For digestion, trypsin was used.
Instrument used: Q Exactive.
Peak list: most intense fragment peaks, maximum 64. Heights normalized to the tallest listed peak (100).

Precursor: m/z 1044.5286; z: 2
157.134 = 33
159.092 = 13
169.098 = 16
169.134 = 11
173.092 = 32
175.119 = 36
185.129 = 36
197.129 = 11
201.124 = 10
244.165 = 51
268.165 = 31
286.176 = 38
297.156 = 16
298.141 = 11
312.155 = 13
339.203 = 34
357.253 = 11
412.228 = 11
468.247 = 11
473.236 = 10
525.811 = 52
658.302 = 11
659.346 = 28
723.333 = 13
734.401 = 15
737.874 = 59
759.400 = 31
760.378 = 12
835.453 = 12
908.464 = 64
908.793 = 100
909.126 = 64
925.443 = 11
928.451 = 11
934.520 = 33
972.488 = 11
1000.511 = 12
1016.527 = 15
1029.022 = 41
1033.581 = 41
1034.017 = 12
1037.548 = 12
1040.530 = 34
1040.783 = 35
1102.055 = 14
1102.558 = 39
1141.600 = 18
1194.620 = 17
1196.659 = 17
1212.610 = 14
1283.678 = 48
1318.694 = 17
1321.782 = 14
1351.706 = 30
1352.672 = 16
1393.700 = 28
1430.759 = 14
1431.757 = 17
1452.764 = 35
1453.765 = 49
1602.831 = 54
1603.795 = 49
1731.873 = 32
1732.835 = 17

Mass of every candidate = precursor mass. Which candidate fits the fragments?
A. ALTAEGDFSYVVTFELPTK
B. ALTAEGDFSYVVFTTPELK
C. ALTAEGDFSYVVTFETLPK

The answer is C.

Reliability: confident
Identified fragments: 244.165 y2 | 357.253 y3 | 734.401 y6 | 835.453 y7 | 934.520 y8 | 1033.581 y9 | 1196.659 y10 | 1283.678 y11 | 1430.759 y12 | 1602.831 y14 | 1731.873 y15 | 185.129 b2 | 286.176 b3 | 658.302 b7 | 1000.511 y18-NH3^2+ | 268.165 b3-H2O | 339.203 b4-H2O | 468.247 b5-H2O | 157.134 a2 | 1431.757 y12 M+1